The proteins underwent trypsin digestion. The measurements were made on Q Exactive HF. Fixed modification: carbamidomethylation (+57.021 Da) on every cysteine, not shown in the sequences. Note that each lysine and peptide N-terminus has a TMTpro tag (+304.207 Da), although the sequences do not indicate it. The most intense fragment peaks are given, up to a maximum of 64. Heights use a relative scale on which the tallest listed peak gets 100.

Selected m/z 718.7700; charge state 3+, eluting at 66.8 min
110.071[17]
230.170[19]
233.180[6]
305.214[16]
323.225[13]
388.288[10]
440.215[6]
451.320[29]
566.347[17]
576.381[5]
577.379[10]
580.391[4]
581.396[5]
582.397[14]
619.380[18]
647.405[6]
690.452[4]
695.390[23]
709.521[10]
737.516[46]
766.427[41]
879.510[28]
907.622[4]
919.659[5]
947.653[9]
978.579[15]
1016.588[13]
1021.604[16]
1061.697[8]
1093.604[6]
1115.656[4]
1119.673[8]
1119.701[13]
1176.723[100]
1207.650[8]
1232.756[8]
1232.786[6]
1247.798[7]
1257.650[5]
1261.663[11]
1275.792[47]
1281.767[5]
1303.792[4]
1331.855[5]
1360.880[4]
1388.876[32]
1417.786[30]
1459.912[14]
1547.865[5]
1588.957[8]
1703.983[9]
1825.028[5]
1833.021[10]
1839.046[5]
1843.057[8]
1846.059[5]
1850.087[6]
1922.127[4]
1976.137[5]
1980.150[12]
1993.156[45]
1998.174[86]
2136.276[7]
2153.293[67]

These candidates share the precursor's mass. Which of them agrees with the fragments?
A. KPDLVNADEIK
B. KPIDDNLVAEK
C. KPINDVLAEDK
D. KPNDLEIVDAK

KPINDVLAEDK, listed as C. Matched b and y ions by option: 6 for A, 6 for B, 18 for C and 6 for D.

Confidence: 99%
Ion assignments:
- y1, 451.320
- y2, 566.347
- y3, 695.390
- y4, 766.427
- y5, 879.510
- y6, 978.579
- y7, 1093.604
- y8, 1207.650
- y10, 1417.786
- b1, 737.516
- b3, 947.653
- b4, 1061.697
- b5, 1176.723
- b6, 1275.792
- b7, 1388.876
- b8, 1459.912
- b9, 1588.957
- b10, 1703.983
- a1, 709.521
- a3, 919.659
- a6, 1247.798
- a7, 1360.880
- int. PIND, 440.215
- intact tag, 305.214